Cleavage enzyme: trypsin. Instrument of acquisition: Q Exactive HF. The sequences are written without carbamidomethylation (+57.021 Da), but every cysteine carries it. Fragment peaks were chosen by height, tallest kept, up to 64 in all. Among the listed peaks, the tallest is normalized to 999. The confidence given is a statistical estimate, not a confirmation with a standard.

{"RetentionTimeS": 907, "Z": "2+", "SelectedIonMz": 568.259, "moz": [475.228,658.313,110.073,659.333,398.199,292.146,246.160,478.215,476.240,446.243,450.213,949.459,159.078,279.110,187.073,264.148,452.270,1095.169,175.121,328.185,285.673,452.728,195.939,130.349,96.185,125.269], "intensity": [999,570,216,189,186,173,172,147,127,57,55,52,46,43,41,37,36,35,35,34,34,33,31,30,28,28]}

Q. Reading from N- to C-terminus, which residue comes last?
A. Arginine (R).

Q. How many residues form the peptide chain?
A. The peptide is 11 residues long.

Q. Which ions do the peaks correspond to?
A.
| m/z | ion |
|---|---|
| 175.121 | y1 +R |
| 246.160 | y2 +A |
| 446.243 | y4 +AE |
| 658.313 | y6 +PD |
| 398.199 | y7++ +H |
| 949.459 | y9 +PG |
| 475.228 | y9++ |
| 187.073 | b2 +GE |
| 478.215 | b5 +PGH |
| 159.078 | a2 |
| 450.213 | a5 |
| 292.146 | internal PGH |
| 110.073 | imm(H) |

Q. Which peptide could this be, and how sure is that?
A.
- GEPGHPDAEAR (99%)

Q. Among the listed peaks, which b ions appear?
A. b2 and b5.

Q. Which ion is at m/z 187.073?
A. The peak at m/z 187.073 is assigned to b2, which represents the first 2 residues (GE), charge 1+.

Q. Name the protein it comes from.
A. D-galactose/methyl-galactoside binding periplasmic protein MglB (mglB, P0AEE5), residues 171 to 181.

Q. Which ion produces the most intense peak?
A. The signal at m/z 475.228 is annotated y9++: the last 9 residues (PGHPDAEAR), charge 2+.